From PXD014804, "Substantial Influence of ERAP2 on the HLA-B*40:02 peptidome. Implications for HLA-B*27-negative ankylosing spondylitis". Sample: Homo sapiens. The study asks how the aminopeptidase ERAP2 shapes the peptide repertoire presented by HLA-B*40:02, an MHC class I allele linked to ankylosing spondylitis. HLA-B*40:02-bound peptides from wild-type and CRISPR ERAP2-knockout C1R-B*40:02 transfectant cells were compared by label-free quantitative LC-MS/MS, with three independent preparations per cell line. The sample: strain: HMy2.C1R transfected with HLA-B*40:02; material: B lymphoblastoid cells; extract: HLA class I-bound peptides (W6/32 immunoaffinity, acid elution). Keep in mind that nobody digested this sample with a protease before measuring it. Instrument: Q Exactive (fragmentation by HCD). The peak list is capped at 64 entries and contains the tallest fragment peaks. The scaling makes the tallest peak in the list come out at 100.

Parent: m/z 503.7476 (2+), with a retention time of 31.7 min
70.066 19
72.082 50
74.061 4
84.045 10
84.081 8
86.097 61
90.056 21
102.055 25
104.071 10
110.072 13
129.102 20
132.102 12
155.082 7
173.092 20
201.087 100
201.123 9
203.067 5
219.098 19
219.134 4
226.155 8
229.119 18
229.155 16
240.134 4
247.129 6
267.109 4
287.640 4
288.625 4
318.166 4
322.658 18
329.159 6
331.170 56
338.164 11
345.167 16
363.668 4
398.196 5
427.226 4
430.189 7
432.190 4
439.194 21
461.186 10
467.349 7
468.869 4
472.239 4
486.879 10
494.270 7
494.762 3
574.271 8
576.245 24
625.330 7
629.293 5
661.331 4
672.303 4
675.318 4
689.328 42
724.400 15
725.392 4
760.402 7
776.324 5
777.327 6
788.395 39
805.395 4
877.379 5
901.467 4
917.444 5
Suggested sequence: KEGM[+15.9949]NIVEA (99%)
PTMs: oxidation on M4; Theoretical neutral mass: 1005.4801 Da; Precursor error: +0.5 ppm; Share of listed intensity explained: 57%; Bond coverage: 4 of 8; Organism: Homo sapiens; Neutral mass: 1005.481 Da
Ion assignments:
m/z 201.087: y2-H2O
m/z 86.097: L/I immonium
m/z 72.082: V immonium
m/z 689.328: b6
m/z 788.395: b7
m/z 102.055: E immonium
m/z 576.245: b5
m/z 90.056: y1
m/z 219.098: y2
m/z 229.119: int VE
m/z 345.167: b6 2+
m/z 724.400: b7-CH4SO
m/z 84.045: E-H2O immonium
m/z 201.123: int VE-CO
m/z 84.081: K-NH3 immonium
m/z 760.402: a7
m/z 625.330: b6-CH4SO
m/z 917.444: b8
m/z 288.625: b5 2+
m/z 318.166: y3
m/z 661.331: a6
m/z 240.134: b2-H2O
m/z 432.190: int GM[+15.9949]NI
m/z 672.303: b6-NH3